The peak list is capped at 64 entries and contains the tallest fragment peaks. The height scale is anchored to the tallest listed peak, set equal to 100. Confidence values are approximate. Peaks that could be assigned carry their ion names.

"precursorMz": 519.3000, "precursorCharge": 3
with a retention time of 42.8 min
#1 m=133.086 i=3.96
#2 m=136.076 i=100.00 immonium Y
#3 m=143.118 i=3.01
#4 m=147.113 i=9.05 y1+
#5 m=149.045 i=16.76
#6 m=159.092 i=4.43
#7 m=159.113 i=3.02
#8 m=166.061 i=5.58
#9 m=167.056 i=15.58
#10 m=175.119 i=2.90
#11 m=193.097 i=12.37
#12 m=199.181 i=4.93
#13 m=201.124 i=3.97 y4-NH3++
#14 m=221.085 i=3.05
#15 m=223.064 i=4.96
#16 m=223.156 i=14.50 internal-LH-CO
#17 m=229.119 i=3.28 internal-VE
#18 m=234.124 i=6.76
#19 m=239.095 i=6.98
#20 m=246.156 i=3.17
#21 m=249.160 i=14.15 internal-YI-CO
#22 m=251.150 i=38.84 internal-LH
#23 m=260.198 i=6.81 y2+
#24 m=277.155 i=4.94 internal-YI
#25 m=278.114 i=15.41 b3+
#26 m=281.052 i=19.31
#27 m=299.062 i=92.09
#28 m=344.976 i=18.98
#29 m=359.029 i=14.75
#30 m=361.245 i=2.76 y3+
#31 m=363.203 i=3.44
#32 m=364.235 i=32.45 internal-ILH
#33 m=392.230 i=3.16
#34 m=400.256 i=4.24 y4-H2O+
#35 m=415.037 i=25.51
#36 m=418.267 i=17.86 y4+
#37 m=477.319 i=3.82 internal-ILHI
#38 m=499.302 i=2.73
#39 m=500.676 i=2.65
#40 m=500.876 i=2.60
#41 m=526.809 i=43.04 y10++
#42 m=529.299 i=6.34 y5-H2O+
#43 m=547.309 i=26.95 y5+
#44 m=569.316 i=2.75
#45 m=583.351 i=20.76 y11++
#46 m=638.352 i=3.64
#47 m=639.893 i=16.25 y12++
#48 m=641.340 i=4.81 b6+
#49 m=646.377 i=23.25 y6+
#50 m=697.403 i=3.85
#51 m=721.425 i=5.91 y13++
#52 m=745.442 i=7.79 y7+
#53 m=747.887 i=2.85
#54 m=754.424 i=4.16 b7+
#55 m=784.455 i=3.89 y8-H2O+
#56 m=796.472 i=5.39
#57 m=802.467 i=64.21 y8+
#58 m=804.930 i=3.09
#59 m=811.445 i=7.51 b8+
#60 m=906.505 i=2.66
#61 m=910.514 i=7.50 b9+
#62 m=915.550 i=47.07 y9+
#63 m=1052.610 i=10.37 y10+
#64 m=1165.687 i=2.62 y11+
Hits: {"GGYILHIGVVEGTLK": "99%"}
Mods: none; Precursor error: +0.8 ppm; Intensity explained: 65%; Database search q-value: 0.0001; Measured neutral mass: 1554.878 Da

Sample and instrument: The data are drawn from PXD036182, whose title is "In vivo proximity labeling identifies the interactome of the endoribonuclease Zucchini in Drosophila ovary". The biological source of the sample is Drosophila melanogaster. Sample details: material: ovary; genotype: transgenic Zucchini-TurboID; treatment: bait: Zucchini-TurboID; extract: streptavidin-enriched biotinylated peptides. For digestion, trypsin was used. Fragmentation by HCD; spectra measured on Orbitrap Eclipse.